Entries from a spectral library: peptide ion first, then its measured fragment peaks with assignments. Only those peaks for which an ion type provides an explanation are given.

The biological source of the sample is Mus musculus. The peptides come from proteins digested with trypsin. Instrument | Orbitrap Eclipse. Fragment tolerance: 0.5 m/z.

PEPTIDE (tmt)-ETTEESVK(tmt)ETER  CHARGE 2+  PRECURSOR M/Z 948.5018
304.2		11 <y2>
331.2		66 <a1>
359.2		100 <b1>
405.1		23 <y3>
432.3		15 <a2>
460.4		26 <b2>
544.3		12 <b3-NH3>
662.5		14 <a4>
690.4		27 <b4>
791.5		20 <a5>
819.4		34 <b5>
874.4		12 <y5-NH3>
888.6		20 <b6-H2O>
891.7		17 <y5>
906.3		19 <b6>
939.9		69 <p-H2O^2>
987.5		11 <b7-H2O>
1005.5		21 <b7>
1077.6		45 <y7>
1206.6		31 <y8>
1334.7		13 <a8>
1335.7		18 <y9>
Reliability: 99%

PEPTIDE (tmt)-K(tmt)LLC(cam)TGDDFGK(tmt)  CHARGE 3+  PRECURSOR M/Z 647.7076
294.3		20 <b1^2>
350.8		53 <b2^2>
376.2		100 <y1>
407.4		42 <b3^2>
433.3		42 <y2>
487.5		47 <b4^2>
538.1		26 <b5^2>
580.4		53 <y3>
623.9		50 <b7^2>
641.8		67 <p-H2O^3>
681.4		62 <b8^2>
695.4		28 <y4>
867.4		28 <y6>
Reliability: 99%